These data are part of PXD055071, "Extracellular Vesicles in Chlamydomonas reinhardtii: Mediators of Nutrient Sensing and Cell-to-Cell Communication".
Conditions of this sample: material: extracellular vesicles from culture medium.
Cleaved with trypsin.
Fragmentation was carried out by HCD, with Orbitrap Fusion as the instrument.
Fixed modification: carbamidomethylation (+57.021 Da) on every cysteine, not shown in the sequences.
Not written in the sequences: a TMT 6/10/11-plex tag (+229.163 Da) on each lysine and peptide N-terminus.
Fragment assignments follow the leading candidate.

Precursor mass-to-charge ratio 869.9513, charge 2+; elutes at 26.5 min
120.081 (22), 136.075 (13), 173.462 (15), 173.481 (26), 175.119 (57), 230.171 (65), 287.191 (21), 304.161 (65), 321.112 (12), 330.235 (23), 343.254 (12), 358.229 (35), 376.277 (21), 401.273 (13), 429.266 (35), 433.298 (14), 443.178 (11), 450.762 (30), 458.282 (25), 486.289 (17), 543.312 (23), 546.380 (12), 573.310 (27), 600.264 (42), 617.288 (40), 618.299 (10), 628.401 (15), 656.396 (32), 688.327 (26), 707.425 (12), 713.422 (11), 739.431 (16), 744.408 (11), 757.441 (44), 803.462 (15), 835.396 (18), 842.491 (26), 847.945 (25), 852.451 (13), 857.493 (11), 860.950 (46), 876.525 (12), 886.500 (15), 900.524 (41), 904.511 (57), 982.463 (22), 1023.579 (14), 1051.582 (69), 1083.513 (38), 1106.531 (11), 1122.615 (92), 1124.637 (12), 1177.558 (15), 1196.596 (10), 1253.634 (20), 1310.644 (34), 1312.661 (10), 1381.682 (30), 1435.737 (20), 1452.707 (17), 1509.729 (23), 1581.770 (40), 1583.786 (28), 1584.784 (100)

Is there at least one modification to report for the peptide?
No modification to report.

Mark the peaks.
175.119  y_1
304.161  y_2
617.288  y_5
688.327  y_6
835.396  y_7
982.463  y_8
1083.513  y_9
1196.596  y_10
1310.644  y_12
1381.682  y_13
1452.707  y_14
287.191  b_1
358.229  b_2
429.266  b_3
486.289  b_4
543.312  b_5
656.396  b_6
757.441  b_7
904.511  b_8
1051.582  b_9
1122.615  b_10
1435.737  b_13
600.264  y_5-NH3
739.431  b_7-H2O
886.500  b_8-H2O
330.235  a_2
401.273  a_3
628.401  a_6
1023.579  a_9
860.950  prec-H2O^2+
443.178  internal-PSEE
120.081  imm(F)
230.171  whole tag

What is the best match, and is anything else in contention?
GAAGGLTFFAPSEER
Probability: 99%

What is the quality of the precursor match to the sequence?
Taking 869.9517 as the calculated m/z, the error equals -0.5 ppm.

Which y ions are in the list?
y1, y2, y5, y6, y7, y8, y9, y10, y12, y13 and y14.